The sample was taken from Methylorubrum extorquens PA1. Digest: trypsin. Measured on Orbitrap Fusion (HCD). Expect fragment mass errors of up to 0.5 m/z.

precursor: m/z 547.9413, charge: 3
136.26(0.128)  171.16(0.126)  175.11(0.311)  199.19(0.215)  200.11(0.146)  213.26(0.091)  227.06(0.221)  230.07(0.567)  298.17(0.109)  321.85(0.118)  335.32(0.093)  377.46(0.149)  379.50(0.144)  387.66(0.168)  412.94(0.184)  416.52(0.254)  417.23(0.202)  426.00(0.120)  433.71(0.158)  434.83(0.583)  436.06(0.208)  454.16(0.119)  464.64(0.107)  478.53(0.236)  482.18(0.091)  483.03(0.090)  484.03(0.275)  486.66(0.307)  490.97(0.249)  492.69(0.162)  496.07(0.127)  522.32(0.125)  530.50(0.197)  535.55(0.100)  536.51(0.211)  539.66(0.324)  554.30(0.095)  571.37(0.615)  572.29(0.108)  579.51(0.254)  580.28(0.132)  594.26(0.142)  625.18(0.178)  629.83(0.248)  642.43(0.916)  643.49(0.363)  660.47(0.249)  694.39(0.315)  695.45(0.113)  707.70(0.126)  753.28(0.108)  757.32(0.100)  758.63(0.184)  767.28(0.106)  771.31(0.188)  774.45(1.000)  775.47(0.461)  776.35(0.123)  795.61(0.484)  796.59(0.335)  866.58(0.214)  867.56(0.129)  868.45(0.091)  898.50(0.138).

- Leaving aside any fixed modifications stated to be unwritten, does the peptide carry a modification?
  No, none to report.

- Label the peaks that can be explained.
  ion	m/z
y1 +R	175.11
y5	571.37
y6 +A	642.43
y7 +E	771.31
y8 2+ +P	434.83
y11 2+ +FEN	629.83
b5	660.47
b6 +N	774.45
b9 2+ +PEA	536.51
y5-NH3	554.30
y5 iso1	572.29
y6 iso1	643.49
b6 iso1	775.47

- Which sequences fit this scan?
  NLRFENPEASAHTR
Reliability: very high

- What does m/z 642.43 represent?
  Peak m/z 642.43 -> y6: the last 6 residues (ASAHTR), charge 1+.

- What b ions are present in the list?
  b5, b6 and b9.

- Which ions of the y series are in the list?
  y1, y5, y6, y7, y8 and y11.

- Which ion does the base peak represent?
  The signal at m/z 774.45 corresponds to b6, namely the first 6 residues (NLRFEN), charge 1+.